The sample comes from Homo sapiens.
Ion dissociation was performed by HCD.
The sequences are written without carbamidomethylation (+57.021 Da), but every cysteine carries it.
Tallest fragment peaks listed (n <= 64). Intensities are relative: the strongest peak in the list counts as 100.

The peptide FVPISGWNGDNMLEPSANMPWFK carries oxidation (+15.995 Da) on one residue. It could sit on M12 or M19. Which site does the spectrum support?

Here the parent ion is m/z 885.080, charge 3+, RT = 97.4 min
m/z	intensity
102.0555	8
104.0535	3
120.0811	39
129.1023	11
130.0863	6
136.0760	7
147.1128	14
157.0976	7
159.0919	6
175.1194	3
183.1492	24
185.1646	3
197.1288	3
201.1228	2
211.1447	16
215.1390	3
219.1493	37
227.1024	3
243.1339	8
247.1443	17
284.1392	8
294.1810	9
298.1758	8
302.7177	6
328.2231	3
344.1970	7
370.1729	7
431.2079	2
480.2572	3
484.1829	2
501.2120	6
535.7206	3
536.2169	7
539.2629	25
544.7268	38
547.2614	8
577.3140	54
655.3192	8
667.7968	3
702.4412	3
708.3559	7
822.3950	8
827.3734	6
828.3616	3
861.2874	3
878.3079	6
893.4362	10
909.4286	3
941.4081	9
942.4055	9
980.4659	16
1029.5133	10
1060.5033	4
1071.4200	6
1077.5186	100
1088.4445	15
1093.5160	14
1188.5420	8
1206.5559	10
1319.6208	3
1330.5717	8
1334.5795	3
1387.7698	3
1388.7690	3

Supporting ion data: y9++ at 539.2629, y8 at 980.4659 and y9 at 1077.5186. Fit: M12, not M19. The site is M12, that is, FVPISGWNGDNM(ox)LEPSANMPWFK.

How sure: confident, 99%
Peak identities: {"imm. E": 102.06, "imm. M": 104.05, "imm. F": 120.08, "y1-H2O": 129.10, "y1-NH3": 130.09, "y1": 147.11, "imm. W": 159.09, "int. PI-CO": 183.15, "int. VP": 197.13, "int. IS": 201.12, "int. PI": 211.14, "int. LE-CO": 215.14, "a2": 219.15, "int. EP": 227.10, "int. LE": 243.13, "b2": 247.14, "int. PW": 284.14, "y2": 294.18, "int. PIS": 298.18, "b3": 344.20, "int. PSAN": 370.17, "int. PWF": 431.21, "y3": 480.26, "int. PSANM": 501.21, "y9++": 539.26, "y4": 577.31, "int. PISGWN": 655.32, "y5": 708.36, "y6": 822.40, "y7": 893.44, "y8": 980.47, "y9": 1077.52, "y10-H2O": 1188.54, "y10": 1206.56, "b12": 1334.58}